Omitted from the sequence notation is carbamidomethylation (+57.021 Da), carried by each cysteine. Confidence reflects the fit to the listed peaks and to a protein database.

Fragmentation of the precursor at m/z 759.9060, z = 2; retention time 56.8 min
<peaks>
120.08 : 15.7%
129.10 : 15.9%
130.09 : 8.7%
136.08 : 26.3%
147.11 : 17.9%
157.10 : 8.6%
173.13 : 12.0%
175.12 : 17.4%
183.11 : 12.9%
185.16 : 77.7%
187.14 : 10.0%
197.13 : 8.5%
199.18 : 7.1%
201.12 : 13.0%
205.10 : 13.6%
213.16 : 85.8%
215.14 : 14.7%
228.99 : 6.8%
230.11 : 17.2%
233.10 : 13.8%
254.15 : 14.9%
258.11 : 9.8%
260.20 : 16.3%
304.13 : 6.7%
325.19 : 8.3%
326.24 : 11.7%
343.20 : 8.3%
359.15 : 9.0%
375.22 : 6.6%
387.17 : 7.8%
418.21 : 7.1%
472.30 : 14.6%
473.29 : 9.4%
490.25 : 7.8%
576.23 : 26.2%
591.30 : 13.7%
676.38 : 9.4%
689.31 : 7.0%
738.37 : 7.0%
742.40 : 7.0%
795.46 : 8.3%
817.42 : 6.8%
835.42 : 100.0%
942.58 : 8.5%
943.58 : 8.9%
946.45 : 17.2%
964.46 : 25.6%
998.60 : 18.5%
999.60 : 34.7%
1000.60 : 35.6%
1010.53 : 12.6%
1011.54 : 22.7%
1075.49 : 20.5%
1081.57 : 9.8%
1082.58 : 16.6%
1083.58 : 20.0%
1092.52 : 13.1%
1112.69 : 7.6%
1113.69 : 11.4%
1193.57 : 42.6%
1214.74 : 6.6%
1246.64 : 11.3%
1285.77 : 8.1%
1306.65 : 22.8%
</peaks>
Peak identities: 120.08 -> immonium F, 129.10 -> y1-H2O, 130.09 -> y1-NH3, 147.11 -> y1, 185.16 -> a2, 187.14 -> int LT-CO, 197.13 -> int LT-H2O, 213.16 -> b2, 215.14 -> int LT, 230.11 -> int TQ, 258.11 -> int QE, 260.20 -> y2, 326.24 -> b3, 359.15 -> int TQE, 375.22 -> y3, 418.21 -> y7 2+, 490.25 -> y4, 576.23 -> int PFTDD, 591.30 -> y5, 689.31 -> int PFTDDI, 738.37 -> y6, 817.42 -> y7-H2O, 835.42 -> y7, 946.45 -> y8-H2O, 964.46 -> y8, 1075.49 -> y9-NH3, 1092.52 -> y9, 1193.57 -> y10, 1306.65 -> y11
First choice: VLLTQEPFTDDIK, probability 99%
Monoisotopic mass: 1517.7977 Da | Share of listed intensity explained: 58% | Cleavages seen: 11 of 12 | Neutral mass: 1517.797 Da

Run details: The sample: organism: Metallosphaera javensis and Candidatus Micrarchaeota ARM-1; material: whole cells; treatment: co-culture with symbiont ARM-1. Digestion was done with trypsin. Spectra were recorded on Orbitrap Exploris 480 using HCD fragmentation.